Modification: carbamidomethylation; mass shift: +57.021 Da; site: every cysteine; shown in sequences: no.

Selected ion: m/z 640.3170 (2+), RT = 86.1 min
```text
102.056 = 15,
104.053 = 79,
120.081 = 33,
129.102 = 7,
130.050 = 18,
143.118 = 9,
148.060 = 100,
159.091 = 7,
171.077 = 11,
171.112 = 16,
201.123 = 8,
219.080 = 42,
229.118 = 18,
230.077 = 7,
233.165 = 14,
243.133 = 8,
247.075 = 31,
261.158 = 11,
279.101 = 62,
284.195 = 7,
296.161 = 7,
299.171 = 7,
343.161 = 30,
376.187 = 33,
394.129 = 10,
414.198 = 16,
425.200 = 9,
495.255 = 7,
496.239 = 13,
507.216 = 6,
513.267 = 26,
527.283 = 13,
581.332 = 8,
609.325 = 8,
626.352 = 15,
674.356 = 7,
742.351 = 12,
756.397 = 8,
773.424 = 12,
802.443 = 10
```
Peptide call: VALNDIFLDME
How sure: high
PTMs: none; Error: +2.2 ppm; Share of listed intensity explained: 87%; Backbone bonds with an ion: 8 of 10; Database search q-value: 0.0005; Protein: Protein takeout (PSYICH_LOCUS9915, A0A9P0D4S7); Residues whose order the peaks leave open: V1-A2, N4-D5
Fragment annotation:
```text
102.056 = 15 [Imm-E],
104.053 = 79 [Imm-M],
120.081 = 33 [Imm-F],
129.102 = 7 [?],
130.050 = 18 [y1-H2O],
143.118 = 9 [a2],
148.060 = 100 [y1],
159.091 = 7 [?],
171.077 = 11 [?],
171.112 = 16 [b2],
201.123 = 8 [int. DI-CO],
219.080 = 42 [int. DM-CO],
229.118 = 18 [int. DI],
230.077 = 7 [int. ND],
233.165 = 14 [int. IF-CO],
243.133 = 8 [?],
247.075 = 31 [int. DM],
261.158 = 11 [int. IF],
279.101 = 62 [y2],
284.195 = 7 [b3],
296.161 = 7 [?],
299.171 = 7 [int. ALN],
343.161 = 30 [int. LND],
376.187 = 33 [int. DIF],
394.129 = 10 [y3],
414.198 = 16 [int. ALND],
425.200 = 9 [?],
495.255 = 7 [b5-H2O],
496.239 = 13 [b5-NH3],
507.216 = 6 [y4],
513.267 = 26 [b5],
527.283 = 13 [?],
581.332 = 8 [?],
609.325 = 8 [b6-NH3],
626.352 = 15 [b6],
674.356 = 7 [?],
742.351 = 12 [?],
756.397 = 8 [b7-NH3],
773.424 = 12 [b7],
802.443 = 10 [?]
```

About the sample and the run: The biological material was derived from Psylliodes chrysocephalus. The sample: material: whole body, adult females (pool of 4). Enzyme used for proteolysis: trypsin. The fragmentation method was HCD, and the measurements were made on Q Exactive.